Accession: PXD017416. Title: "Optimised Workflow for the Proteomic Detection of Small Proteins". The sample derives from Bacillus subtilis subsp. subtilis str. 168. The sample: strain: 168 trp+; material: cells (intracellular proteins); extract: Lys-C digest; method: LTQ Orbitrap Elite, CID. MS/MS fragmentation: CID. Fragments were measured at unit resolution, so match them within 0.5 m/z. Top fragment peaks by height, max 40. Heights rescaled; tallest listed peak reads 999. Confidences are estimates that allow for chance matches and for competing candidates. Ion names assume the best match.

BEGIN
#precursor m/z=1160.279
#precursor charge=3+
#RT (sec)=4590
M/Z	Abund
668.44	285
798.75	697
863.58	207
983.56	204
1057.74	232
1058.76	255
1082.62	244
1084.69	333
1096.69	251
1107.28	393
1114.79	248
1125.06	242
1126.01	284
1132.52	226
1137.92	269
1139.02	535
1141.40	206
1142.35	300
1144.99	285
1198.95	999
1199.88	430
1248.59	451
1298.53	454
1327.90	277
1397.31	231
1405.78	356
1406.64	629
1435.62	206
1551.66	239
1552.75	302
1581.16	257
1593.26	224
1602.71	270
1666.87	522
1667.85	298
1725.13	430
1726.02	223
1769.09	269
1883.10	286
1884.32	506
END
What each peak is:
668.44 y6
983.56 y9
1082.62 y10
798.75 y14^2
1327.90 b13
1883.10 b18
1084.69 b20^2
1141.40 b21^2
1248.59 b23^2
1405.78 b26^2
1551.66 b29^2
1198.95 b22^2 or y22^2
Proposed sequence: VGITFTPLRPSGTVIIDDERLDVVSEGSFTEK selected as M+1 20%; else VGITFTPLRPSGTVIIDDER[Deamidated]LDVVSEGSFTEK 10%